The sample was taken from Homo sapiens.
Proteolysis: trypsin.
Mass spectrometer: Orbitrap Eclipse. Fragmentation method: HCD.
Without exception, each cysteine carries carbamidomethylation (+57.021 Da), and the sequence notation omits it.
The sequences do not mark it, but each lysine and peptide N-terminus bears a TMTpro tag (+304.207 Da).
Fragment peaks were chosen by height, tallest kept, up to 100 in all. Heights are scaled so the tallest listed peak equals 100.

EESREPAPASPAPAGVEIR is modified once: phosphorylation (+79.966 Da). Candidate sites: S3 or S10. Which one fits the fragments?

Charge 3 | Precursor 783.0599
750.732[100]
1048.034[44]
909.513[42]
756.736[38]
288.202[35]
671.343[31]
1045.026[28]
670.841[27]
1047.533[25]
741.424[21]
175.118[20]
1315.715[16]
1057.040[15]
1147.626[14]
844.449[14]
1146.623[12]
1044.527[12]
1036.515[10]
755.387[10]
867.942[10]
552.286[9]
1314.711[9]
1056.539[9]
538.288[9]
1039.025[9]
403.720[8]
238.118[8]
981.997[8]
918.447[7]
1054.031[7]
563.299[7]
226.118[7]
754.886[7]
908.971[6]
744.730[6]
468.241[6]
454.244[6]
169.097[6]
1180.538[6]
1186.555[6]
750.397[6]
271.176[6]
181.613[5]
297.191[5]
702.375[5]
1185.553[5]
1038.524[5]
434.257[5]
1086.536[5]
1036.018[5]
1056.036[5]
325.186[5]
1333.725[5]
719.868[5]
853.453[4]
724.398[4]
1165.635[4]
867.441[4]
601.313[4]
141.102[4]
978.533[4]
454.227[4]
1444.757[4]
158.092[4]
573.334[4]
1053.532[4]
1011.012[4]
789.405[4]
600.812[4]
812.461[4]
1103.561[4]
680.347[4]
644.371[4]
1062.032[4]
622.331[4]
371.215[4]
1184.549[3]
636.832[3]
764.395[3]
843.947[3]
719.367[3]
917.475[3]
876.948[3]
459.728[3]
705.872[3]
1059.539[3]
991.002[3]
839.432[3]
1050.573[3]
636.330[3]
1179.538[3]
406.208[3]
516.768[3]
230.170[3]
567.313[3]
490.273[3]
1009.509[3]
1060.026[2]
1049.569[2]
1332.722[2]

Site assignment: S10 (EESREPAPAS(ph)PAPAGVEIR). S10, not S3, is consistent with b4^2 at 403.720, b5^2 at 468.241 and b7^2 at 552.286.

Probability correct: 99%
Ion assignments:
175.118,y1
288.202,y2
573.334,y5
644.371,y6
741.424,y7
371.215,y7^2
812.461,y8
909.513,y9
434.257,b1
563.299,b2
403.720,b4^2
468.241,b5^2
516.768,b6^2
1103.561,b7
552.286,b7^2
600.812,b8^2
636.330,b9^2
158.092,y1-NH3
271.176,y2-NH3
724.398,y7-NH3
978.533,y10-H3PO4
1049.569,y11-H3PO4
1146.623,y12-H3PO4
1314.711,y14-H3PO4
843.947,y17-H3PO4^2
789.405,b4-NH3
918.447,b5-NH3
459.728,b5-NH3^2
1086.536,b7-NH3
670.841,b10-H3PO4^2
719.367,b11-H3PO4^2
754.886,b12-H3PO4^2
867.441,b15-H3PO4^2
622.331,a3
750.397,prec-H3PO4^3
226.118,internal PAG
325.186,internal PAGV
454.227,internal PAGVE
567.313,internal PAGVEI
601.313,b8^2 iso1
636.832,b9^2 iso1
671.343,b10-H3PO4^2 iso1
719.868,b11-H3PO4^2 iso1
755.387,b12-H3PO4^2 iso1
1050.573,y11-H3PO4 iso1
1147.626,y12-H3PO4 iso1